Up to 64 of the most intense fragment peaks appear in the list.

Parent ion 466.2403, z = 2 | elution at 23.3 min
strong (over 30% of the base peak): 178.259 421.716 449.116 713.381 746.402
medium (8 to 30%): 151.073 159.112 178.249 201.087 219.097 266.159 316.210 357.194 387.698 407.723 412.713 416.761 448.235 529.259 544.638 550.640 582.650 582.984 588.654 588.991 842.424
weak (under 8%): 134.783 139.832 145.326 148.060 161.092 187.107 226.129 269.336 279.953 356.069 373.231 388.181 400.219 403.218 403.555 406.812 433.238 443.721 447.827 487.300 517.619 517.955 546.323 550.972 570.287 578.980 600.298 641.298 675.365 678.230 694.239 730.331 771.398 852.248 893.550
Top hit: KEAAEAIEA, leaning
Neutral mass: 930.466 Da
Identified fragments:
  201.09 y2-H2O
  219.10 y2
  357.19 b7 2+
  400.22 b4
  403.22 y4
  412.71 b8-H2O 2+
  421.72 b8 2+
  529.26 b5
  600.30 b6
  713.38 b7
  842.42 b8

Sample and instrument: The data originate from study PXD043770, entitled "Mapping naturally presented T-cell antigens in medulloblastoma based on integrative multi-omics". The sample under study is from Homo sapiens. Conditions of this sample: material: brain tumor tissue; clinical group: medulloblastoma; extract: HLA class I immunoprecipitation (W6/32). Enzyme: none (no digestion step). Note that the data were acquired on Orbitrap Fusion Lumos with CID fragmentation.